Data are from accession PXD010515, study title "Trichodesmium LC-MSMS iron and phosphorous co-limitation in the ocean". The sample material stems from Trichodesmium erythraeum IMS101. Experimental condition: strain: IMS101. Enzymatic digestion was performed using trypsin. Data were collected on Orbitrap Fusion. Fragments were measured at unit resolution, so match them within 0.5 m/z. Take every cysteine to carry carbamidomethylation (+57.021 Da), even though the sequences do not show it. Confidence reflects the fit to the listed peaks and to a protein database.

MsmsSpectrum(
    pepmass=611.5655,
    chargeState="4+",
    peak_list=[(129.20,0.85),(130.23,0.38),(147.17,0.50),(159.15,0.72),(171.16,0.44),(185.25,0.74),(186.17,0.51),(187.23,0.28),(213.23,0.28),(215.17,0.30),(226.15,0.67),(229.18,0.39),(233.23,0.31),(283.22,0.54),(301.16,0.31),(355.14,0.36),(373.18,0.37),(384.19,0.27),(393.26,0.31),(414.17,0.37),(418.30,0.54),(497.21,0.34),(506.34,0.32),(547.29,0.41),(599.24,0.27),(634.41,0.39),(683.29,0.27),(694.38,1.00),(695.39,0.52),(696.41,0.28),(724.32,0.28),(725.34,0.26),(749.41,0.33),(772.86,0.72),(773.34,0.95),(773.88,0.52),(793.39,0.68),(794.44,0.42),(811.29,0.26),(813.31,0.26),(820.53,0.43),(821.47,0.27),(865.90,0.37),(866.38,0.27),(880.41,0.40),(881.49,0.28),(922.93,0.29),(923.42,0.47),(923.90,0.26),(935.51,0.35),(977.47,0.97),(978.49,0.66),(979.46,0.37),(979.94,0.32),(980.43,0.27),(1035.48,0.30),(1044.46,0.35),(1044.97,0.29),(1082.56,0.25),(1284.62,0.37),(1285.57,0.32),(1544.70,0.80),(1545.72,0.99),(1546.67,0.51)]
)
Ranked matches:
1. IGSVEIDGKPYSDFDADKLFVK - 98%
Modified residues: none
Chemical formula: C112H171N25O36
Mass error: +0.4 ppm
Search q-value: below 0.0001
Taxon: Trichodesmium erythraeum
Precursor neutral mass: 2442.233 Da
Order not shown by the fragments: I1-G2, S3-V4, G8-K9, S12-D13, F20-V21
Fragment ions: 773.34 [y13++]; 129.20 [y1-H2O]; 1544.70 [y13]; 147.17 [y1]; 923.42 [y16++]; 171.16 [b2]; 820.53 [y7]; 634.41 [y5]; 865.90 [y15++]; 1284.62 [y11]; 1044.46 [y18++]; 935.51 [y8]; 749.41 [y6]; 979.94 [y17++]; 506.34 [y4]; 1285.57 [y11 iso1]; 393.26 [y3]; 724.32 [y12++]; 821.47 [y7 iso1]; 599.24 [b6]; 1082.56 [y9]